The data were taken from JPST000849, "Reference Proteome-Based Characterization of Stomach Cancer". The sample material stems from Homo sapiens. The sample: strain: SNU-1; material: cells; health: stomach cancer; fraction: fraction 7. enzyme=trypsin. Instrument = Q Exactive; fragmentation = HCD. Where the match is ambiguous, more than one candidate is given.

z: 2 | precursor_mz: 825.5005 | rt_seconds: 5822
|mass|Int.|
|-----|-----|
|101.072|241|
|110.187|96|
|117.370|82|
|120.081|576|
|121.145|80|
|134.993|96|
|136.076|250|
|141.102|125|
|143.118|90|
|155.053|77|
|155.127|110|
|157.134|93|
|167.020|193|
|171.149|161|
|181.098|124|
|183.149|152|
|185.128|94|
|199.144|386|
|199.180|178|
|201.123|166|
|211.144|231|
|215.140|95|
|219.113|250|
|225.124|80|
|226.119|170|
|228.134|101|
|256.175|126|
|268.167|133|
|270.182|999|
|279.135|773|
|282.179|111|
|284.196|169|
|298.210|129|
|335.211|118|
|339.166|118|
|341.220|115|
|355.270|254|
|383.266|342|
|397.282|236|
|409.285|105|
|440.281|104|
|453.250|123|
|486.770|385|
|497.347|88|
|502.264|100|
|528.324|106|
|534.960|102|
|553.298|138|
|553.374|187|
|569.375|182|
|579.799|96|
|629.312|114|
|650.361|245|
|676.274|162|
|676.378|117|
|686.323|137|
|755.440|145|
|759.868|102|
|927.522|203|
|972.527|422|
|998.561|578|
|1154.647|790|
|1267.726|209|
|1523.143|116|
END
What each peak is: y1 +K[+8.0142] (155.13) | y2 +T (256.18) | y5 +TLV (569.38) | y7 +AD (755.44) | y9 +TA (927.52) | y10 +A (998.56) | y12 +GV (1154.65) | y13 +I (1267.73) | b2 +VV (199.14) | b3 +A (270.18) | b4 +L (383.27) | b6 +IG (553.37) | a2 (171.15) | a4 (355.27) | GVA internal (228.13) | VAL internal (284.20) | ALI internal (298.21) | IGVA internal (341.22) | VALI internal (397.28)
Top candidate: VVALIGVATAADTLVTK[+8.0142]
Estimated probability: 99%
Precursor error: +0.6 ppm | Share of listed intensity explained: 42% | Backbone bonds with an ion: 11 of 16 | Protein's organism: Homo sapiens | Stretches of unproven order: T9-A10, A11-D12, T13-V15